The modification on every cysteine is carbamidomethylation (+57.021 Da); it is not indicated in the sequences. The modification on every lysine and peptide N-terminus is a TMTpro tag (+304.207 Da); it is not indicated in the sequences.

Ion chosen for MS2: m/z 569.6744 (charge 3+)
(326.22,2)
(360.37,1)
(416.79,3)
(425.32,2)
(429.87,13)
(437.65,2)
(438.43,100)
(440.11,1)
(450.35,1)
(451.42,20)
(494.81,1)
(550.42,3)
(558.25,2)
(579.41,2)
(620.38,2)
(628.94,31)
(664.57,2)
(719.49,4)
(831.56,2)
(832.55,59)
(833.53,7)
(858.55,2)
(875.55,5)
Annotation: 451.42 -> y(1); 550.42 -> y(2); 875.55 -> y(5); 438.43 -> y(5)^2; 719.49 -> b(3); 832.55 -> b(4); 416.79 -> b(4)^2; 628.94 -> b(8)^2; 833.53 -> b(4) M+1
Best candidate: VEWIPNNVK
Confidence in the match: 99%
Next best: none found
Mods: only the fixed ones
Formula: C67[13C]14H129N15[15N]4O20
Error: +0.1 ppm
Explained intensity: 87%
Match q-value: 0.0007
Order not fixed by the main ion series: V1-W3, P5-N7

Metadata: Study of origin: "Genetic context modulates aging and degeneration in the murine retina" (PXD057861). organism=Mus musculus. Proteomics part of a multi-omics study of retinal aging across nine genetically diverse mouse strains (C57BL/6J, 129S1/SvImJ, NZO/HlLtJ, WSB/EiJ, CAST/EiJ, PWK/PhJ, NOD/ShiLtJ, A/J, BALB/cJ) at 4, 12 and 18+ months in both sexes. Retinal samples were randomized into TMTpro 16-plex multiplexes with a pooled carrier channel, so each run mixes strains and ages. Sample conditions: material: retina; mixed conditions: nine mouse strains at 4, 12 and 18 months, both sexes, plus pooled carrier channel. Peptides were produced with trypsin as the protease. MS instrument: Orbitrap Eclipse | fragmentation: CID. Low-resolution MS/MS; allow 0.5 m/z on fragment masses.